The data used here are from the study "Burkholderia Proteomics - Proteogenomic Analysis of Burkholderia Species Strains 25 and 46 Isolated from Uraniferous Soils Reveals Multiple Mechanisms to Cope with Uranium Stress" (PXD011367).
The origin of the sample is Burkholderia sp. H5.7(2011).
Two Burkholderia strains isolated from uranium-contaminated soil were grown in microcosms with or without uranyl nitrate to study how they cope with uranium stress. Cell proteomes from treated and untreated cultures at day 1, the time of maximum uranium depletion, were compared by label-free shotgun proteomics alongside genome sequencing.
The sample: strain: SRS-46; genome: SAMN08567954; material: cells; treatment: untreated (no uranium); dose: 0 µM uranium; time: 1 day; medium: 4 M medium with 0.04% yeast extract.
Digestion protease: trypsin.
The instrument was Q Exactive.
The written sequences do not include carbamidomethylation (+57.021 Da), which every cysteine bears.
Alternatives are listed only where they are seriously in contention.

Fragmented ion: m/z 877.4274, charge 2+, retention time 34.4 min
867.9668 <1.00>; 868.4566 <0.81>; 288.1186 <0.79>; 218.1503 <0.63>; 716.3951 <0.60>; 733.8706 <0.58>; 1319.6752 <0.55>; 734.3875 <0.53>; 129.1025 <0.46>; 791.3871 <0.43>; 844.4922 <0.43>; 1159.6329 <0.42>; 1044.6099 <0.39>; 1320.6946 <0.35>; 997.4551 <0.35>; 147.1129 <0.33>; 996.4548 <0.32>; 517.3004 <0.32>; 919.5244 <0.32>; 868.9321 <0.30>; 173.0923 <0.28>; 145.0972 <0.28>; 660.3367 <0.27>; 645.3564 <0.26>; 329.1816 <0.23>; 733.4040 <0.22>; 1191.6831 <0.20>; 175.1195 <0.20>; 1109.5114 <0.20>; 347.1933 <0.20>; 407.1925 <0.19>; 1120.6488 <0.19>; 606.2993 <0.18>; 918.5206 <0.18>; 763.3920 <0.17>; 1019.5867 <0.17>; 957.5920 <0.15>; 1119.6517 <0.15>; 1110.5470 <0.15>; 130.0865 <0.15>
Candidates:
1. TADFCDSLKAQGLEAK, 99%
Modifications: only the fixed ones; Monoisotopic mass: 1752.8352 Da; Precursor error: +2.8 ppm; Matched intensity: 55%; Backbone bonds with an ion: 12 of 15; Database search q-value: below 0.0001; Source protein: Glycerol kinase (glpK, A0A106IA74); Protein positions: 108-123; Measured neutral mass: 1752.840 Da
Ions assigned:
867.9668 <1.00> "?"; 868.4566 <0.81> "?"; 288.1186 <0.79> "b3"; 218.1503 <0.63> "y2"; 716.3951 <0.60> "y7"; 733.8706 <0.58> "y13++"; 1319.6752 <0.55> "y12"; 734.3875 <0.53> "?"; 129.1025 <0.46> "y1-H2O"; 791.3871 <0.43> "y14++"; 844.4922 <0.43> "y8"; 1159.6329 <0.42> "y11"; 1044.6099 <0.39> "y10"; 1320.6946 <0.35> "?"; 997.4551 <0.35> "?"; 147.1129 <0.33> "y1"; 996.4548 <0.32> "?"; 517.3004 <0.32> "y5"; 919.5244 <0.32> "?"; 868.9321 <0.30> "?"; 173.0923 <0.28> "b2"; 145.0972 <0.28> "a2"; 660.3367 <0.27> "y12++"; 645.3564 <0.26> "y6"; 329.1816 <0.23> "y3-H2O"; 733.4040 <0.22> "?"; 1191.6831 <0.20> "?"; 175.1195 <0.20> "?"; 1109.5114 <0.20> "?"; 347.1933 <0.20> "y3"; 407.1925 <0.19> "?"; 1120.6488 <0.19> "?"; 606.2993 <0.18> "?"; 918.5206 <0.18> "?"; 763.3920 <0.17> "?"; 1019.5867 <0.17> "?"; 957.5920 <0.15> "?"; 1119.6517 <0.15> "?"; 1110.5470 <0.15> "?"; 130.0865 <0.15> "y1-NH3"